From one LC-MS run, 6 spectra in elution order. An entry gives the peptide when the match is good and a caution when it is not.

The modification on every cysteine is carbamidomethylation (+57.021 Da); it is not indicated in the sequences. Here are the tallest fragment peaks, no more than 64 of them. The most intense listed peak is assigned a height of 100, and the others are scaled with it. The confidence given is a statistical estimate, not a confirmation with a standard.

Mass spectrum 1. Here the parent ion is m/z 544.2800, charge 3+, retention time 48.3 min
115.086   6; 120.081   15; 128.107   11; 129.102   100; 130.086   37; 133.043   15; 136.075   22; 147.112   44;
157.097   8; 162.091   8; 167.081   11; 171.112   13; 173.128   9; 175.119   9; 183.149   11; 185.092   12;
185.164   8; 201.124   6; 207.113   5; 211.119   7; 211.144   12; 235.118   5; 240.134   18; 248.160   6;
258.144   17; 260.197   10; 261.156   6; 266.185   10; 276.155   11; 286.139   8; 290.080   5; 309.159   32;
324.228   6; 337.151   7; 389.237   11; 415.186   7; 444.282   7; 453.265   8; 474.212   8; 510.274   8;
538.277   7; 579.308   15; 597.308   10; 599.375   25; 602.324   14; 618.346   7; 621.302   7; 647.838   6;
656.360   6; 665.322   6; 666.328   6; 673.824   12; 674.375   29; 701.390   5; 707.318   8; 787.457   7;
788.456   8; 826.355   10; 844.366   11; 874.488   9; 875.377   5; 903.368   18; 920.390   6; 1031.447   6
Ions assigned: 147.112 -> y1 +K | 261.156 -> y2 +N | 674.375 -> y6 | 579.308 -> y10^2 | 647.838 -> y11^2 +H | 337.151 -> b2 +[Delta:H(2)C(2)]-FY | 474.212 -> b3 +H | 286.139 -> b4^2 +P | 129.102 -> y1-H2O | 130.086 -> y1-NH3 | 656.360 -> y6-H2O | 309.159 -> a2 | 538.277 -> precursor-H2O^3 | 120.081 -> immonium F | 136.075 -> immonium Y
Suggested sequence: [Delta:H(2)C(2)]-FYHPEKEDGKLNK, probability 0.85; or none of these, probability 0.15
Mods: an acetaldehyde adduct on the N-terminus | Source protein: Complement C3 (C3, P01024) | Observed mass: 1629.818 Da

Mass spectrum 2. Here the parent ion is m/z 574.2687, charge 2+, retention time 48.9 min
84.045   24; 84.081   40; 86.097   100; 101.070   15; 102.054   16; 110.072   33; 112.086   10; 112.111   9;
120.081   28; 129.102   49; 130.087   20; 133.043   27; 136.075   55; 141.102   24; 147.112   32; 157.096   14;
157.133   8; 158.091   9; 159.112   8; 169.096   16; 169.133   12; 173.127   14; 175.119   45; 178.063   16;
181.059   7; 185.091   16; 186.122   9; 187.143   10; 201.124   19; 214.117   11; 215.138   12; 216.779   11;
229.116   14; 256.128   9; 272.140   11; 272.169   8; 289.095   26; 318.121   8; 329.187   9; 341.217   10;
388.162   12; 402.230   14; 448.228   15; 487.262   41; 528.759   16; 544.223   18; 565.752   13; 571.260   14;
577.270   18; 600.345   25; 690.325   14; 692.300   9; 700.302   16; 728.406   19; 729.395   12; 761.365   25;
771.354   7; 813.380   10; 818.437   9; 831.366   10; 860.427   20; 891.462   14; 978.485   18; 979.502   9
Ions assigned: 175.119 -> y1 +R | 448.228 -> y3 +LC | 577.270 -> y4 +E | 692.300 -> y5 +D | 571.260 -> b4 | 700.302 -> b5 +E | 813.380 -> b6 +L | 158.091 -> y1-NH3 | 318.121 -> y2-NH3 | 831.366 -> y6-NH3 | 112.111 -> a1 | 272.140 -> a2 | 565.752 -> precursor-NH3^2 | 84.045 -> immonium E-H2O | 86.097 -> immonium L/I | 102.054 -> immonium E | 112.086 -> immonium R-NH3 | 133.043 -> immonium C(cam)
Suggested sequence: [Delta:H(2)C(2)]-LCRDELCR, probability 0.85; or none of these, probability 0.15
Mods: an acetaldehyde adduct on the N-terminus | Source protein: Complement C3 (C3, P01024) | Observed mass: 1146.523 Da

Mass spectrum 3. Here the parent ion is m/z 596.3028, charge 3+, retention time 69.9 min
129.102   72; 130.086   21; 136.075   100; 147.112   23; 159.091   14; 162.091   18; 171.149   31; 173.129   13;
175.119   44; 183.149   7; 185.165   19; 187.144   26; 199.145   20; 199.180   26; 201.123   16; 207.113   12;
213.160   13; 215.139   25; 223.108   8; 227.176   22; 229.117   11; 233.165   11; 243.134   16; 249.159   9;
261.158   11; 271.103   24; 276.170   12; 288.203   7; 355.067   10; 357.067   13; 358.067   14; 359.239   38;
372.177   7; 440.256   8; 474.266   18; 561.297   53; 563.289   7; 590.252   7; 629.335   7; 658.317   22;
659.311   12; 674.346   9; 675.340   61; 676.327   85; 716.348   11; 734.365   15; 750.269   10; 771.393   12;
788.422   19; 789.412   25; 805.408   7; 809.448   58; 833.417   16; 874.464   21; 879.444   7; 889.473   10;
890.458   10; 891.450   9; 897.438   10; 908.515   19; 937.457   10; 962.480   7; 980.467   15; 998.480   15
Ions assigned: 175.119 -> y1 +R | 359.239 -> y3 +LA | 474.266 -> y4 +D | 561.297 -> y5 +S | 676.327 -> y6 +N[Deamidated] | 789.412 -> y7 +L | 890.458 -> y8 +T | 276.170 -> b2 +FK | 734.365 -> b6 | 897.438 -> b7 +Y | 998.480 -> b8 +T | 658.317 -> y6-H2O | 771.393 -> y7-H2O | 629.335 -> b5-H2O | 980.467 -> b8-H2O | 372.177 -> internal LEE | 136.075 -> immonium Y
Suggested sequence: FKLEESYTLN[Deamidated]SDLAR, probability 0.55; or FKLEESYTLNSDLAR isolated at M+1, probability 0.40
A deamidated peptide is hard to tell from a heavier isotope of the unmodified one.
Source protein: Leukocyte elastase inhibitor (SERPINB1, P30740) | Observed mass: 1785.887 Da

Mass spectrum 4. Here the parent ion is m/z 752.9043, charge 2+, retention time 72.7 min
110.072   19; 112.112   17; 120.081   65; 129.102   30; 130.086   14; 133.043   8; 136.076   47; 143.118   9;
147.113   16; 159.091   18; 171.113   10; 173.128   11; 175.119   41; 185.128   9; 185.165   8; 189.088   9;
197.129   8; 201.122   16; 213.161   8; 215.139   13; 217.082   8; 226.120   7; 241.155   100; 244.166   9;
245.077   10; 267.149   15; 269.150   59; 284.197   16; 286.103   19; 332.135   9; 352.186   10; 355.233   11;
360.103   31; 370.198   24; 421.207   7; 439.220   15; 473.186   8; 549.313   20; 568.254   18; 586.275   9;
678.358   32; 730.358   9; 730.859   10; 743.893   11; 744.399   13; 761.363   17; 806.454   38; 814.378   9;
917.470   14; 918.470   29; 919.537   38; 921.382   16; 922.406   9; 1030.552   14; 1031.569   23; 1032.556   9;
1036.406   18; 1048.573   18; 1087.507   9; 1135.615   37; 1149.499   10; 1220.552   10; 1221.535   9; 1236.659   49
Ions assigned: 175.119 -> y1 +R | 549.313 -> y4 +NFI | 678.358 -> y5 +E | 806.454 -> y6 +K | 919.537 -> y7 +L | 1048.573 -> y8 +E | 1135.615 -> y9 +S | 1236.659 -> y10 +T | 269.150 -> b2 +[Delta:H(2)C(2)]-EL | 370.198 -> b3 +T | 586.275 -> b5 +SE | 352.186 -> b3-H2O | 439.220 -> b4-H2O | 241.155 -> a2 | 743.893 -> precursor-H2O^2 | 744.399 -> precursor-NH3^2 | 189.088 -> internal TS | 197.129 -> internal LT-H2O | 215.139 -> internal LT | 217.082 -> internal SE | 120.081 -> immonium F
Suggested sequence: [Delta:H(2)C(2)]-ELTSELKENFIR, probability 0.85; or none of these, probability 0.15
Mods: an acetaldehyde adduct on the N-terminus | Source protein: Neutrophil gelatinase-associated lipocalin (LCN2, P80188) | Observed mass: 1503.794 Da

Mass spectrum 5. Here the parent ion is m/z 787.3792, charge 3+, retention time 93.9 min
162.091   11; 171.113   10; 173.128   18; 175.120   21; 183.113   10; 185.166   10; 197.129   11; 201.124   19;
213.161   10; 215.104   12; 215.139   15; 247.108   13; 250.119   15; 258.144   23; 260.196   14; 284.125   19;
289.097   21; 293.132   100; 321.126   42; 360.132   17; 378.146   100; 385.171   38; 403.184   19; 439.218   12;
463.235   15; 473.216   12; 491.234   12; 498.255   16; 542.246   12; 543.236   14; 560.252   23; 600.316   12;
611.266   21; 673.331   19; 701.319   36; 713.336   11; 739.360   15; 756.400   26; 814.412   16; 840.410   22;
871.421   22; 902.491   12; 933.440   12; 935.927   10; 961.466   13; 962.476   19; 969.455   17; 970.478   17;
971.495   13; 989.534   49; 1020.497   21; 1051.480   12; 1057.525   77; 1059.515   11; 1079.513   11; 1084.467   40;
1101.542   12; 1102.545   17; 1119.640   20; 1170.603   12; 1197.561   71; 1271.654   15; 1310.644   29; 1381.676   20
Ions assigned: 439.218 -> y3 +YEK | 611.266 -> y5 +GD | 739.360 -> y6 +K | 840.410 -> y7 +T | 969.455 -> y8 +E | 1084.467 -> y9 +D | 1197.561 -> y10 +L | 1310.644 -> y11 +I | 1381.676 -> y12 +A | 1020.497 -> y18^2 | 321.126 -> b2 +[Delta:H(2)C(2)]-MY | 378.146 -> b3 +G | 491.234 -> b4 +I | 961.466 -> b17^2 | 258.144 -> y2-H2O | 360.132 -> b3-H2O | 473.216 -> b4-H2O | 560.252 -> b5-H2O | 673.331 -> b6-H2O | 293.132 -> a2 | 463.235 -> a4 | 171.113 -> internal GI | 173.128 -> internal IS-CO | 183.113 -> internal IS-H2O | 201.124 -> internal IS | 289.097 -> internal CQ
Suggested sequence: [Delta:H(2)C(2)]-MYGISLCQAILDETKGDYEK, probability 0.80; or none of these, probability 0.20
Observed mass: 2359.116 Da

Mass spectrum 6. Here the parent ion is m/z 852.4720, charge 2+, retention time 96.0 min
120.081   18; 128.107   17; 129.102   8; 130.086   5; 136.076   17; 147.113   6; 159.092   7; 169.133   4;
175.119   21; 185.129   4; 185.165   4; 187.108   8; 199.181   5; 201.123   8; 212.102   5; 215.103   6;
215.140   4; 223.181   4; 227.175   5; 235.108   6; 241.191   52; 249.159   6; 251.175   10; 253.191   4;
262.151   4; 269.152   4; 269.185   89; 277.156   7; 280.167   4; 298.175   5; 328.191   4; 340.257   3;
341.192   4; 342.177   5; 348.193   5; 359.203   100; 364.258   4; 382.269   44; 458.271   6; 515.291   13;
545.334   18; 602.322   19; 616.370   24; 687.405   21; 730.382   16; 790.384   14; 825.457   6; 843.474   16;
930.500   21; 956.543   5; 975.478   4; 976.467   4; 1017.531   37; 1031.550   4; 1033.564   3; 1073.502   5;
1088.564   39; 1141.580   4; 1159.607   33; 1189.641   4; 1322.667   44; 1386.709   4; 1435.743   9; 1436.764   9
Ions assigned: 175.119 -> y1 +R | 262.151 -> y2 +S | 359.203 -> y3 +P | 458.271 -> y4 +V | 515.291 -> y5 +G | 602.322 -> y6 +S | 730.382 -> y7 +Q | 843.474 -> y8 +L | 930.500 -> y9 +S | 1017.531 -> y10 +S | 1088.564 -> y11 +A | 1159.607 -> y12 +A | 1322.667 -> y13 +Y | 1435.743 -> y14 +I | 269.185 -> b2 +[Acetyl]-LL | 382.269 -> b3 +I | 545.334 -> b4 +Y | 616.370 -> b5 +A | 687.405 -> b6 +A | 1189.641 -> b11 | 341.192 -> y3-H2O | 342.177 -> y3-NH3 | 825.457 -> y8-H2O | 251.175 -> b2-H2O | 364.258 -> b3-H2O | 956.543 -> b9-H2O | 128.107 -> a1 | 241.191 -> a2 | 199.181 -> internal LI-CO | 201.123 -> internal SL | 227.175 -> internal LI | 235.108 -> internal YA | 249.159 -> internal IY-CO | 277.156 -> internal IY | 348.193 -> internal IYA | 136.076 -> immonium Y
Suggested sequence: [Acetyl]-LLIYAASSLQSGVPSR, probability 0.85; or none of these, probability 0.15
Mods: acetylation on the N-terminus | Observed mass: 1702.929 Da

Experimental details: Organism: Homo sapiens. Sample conditions: material: wound fluid; clinical group: fingertip amputation wound; treatment: silicone finger cap. The protein sample was treated with trypsin for digestion. Instrument: Q Exactive HF.